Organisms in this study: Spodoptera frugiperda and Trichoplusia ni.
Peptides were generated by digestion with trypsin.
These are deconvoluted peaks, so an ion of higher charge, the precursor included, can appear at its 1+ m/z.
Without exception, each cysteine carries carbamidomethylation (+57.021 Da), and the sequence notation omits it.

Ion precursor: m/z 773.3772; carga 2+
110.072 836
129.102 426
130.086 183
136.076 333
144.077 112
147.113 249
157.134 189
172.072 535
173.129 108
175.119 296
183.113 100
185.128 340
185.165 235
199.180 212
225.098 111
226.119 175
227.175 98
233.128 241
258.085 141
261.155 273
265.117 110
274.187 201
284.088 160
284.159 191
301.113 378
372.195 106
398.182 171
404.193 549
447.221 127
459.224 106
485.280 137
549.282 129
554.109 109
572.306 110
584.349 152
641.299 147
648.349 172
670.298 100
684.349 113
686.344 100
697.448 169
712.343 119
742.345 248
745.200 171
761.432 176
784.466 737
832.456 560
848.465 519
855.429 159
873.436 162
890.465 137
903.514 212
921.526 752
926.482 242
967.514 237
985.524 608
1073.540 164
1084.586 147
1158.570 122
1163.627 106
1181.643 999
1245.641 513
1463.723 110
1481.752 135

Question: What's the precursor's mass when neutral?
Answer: Taking the proton mass 1.00728 off the m/z and then multiplying by 2 gives 1544.740 Da.

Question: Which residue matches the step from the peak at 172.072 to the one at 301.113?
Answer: Spacing 129.041 -> glutamate (E), residue mass 129.043.

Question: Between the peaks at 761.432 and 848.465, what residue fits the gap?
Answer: For a gap of 87.033, the match is serine (S), with residue mass 87.032.

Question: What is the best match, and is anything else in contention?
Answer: NGEPYHSLVIM(ox)NR
Assignment confidence: 99%
Next best: none found

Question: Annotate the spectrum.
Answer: y10-CH4SO (1181.64) | H immonium (110.07) | y8-CH4SO (921.53) | y7-CH4SO (784.47) | y8 (985.52) | b2 (172.07) | y7 (848.47) | y10 (1245.64) | b3 (301.11) | Y immonium (136.08) | y1 (175.12) | y8-H2O (967.51) | y6 (761.43) | y5 (648.35) | internal PYH (398.18) | b3-NH3 (284.09) | y5-CH4SO (584.35) | y9-CH4SO (1084.59) | y4-CH4SO (485.28) | y4 (549.28) | a2 (144.08) | y3-CH4SO (372.20)

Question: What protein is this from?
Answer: mRNA-decapping enzyme 1A isoform X1 (LOC118269459, A0A9R0D502, Spodoptera frugiperda), residues 55 to 67; number of other genes with the same peptide: 1.

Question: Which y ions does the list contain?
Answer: y1, y4, y5, y6, y7, y8 and y10.